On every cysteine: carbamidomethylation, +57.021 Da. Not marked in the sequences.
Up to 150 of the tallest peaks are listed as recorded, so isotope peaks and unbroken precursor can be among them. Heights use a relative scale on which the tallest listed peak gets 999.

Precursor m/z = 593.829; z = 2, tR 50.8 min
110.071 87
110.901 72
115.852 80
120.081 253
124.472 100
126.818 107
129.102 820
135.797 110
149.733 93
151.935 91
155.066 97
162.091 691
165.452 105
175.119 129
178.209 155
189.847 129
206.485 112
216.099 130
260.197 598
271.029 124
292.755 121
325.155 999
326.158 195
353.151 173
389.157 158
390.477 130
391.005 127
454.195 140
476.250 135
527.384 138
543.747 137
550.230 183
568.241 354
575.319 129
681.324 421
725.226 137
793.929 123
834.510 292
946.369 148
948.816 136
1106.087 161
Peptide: (+26)-YYTNIFVKI
Probability: 0.90
Mods: an acetaldehyde adduct on the N-terminus
Calculated monoisotopic mass: 1185.6434 Da
Intensity explained: 53%
Bonds covered: 5 of 8
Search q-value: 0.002
Species: Flavobacterium johnsoniae
Neutral mass: 1185.643 Da
Annotated peaks: 260.197 y2 | 834.510 y7 | 353.151 b2 | 454.195 b3 | 568.241 b4 | 681.324 b5 | 550.230 b4-H2O | 162.091 a1 | 325.155 a2 | 216.099 int TN | 476.250 int TNIF | 120.081 Imm-F | 326.158 a2 13C

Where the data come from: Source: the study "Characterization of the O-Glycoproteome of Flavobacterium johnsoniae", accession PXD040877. Sample organism: Flavobacterium johnsoniae UW101. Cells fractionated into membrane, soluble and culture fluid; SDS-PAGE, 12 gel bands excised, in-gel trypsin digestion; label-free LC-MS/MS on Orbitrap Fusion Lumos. Recorded for this sample: strain: UW101; extract: SDS-PAGE gel bands, trypsin digest. The digest was prepared with trypsin. MS instrument: Orbitrap Fusion Lumos.